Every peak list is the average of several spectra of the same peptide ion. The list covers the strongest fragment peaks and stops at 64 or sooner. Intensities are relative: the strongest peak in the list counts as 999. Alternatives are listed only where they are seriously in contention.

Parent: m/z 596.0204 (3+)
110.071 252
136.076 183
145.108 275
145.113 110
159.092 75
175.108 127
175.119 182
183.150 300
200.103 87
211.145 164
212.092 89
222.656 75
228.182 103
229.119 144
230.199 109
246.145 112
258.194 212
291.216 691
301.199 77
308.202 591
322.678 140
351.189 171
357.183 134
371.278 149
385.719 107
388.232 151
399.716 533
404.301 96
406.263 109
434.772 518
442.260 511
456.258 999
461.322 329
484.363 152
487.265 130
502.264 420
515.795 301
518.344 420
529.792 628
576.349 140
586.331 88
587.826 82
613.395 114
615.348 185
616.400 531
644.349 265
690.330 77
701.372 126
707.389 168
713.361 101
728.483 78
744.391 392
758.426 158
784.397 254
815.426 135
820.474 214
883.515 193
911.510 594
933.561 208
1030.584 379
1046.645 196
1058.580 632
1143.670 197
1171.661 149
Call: (+144.10)-LRDDGPLFIPLNK(+144.10) - 99%
Mods: an iTRAQ 4-plex tag on the N-terminus and an iTRAQ 4-plex tag on K13 | Elemental formula: C77[13C]6H136N20[15N]2O21 | Calculated monoisotopic mass: 1785.0392 Da | Cleavages seen: 9 of 12 | Stretches of unproven order: R2-D4, L11-N12
Annotated peaks: 456.26: b7 2+ | 291.22: y1 | 1058.58: b8 | 529.79: b8 2+ | 911.51: b7 | 308.20: y4 2+ | 399.72: b6 2+ | 518.34: y3 | 1030.58: a8 | 183.15: int PL-CO | 145.11: whole tag | 644.35: b4 | 258.19: b1 | 1143.67: a9 | 883.52: a7 | 351.19: b5 2+ | 211.15: int PL | 388.23: y2-NH3 | 1171.66: b9 | 322.68: b4 2+ | 701.37: b5 | 230.20: a1 | 586.33: b9 2+ | 728.48: y5

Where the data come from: The biological material was derived from Plasmodium falciparum. Fragmentation by HCD.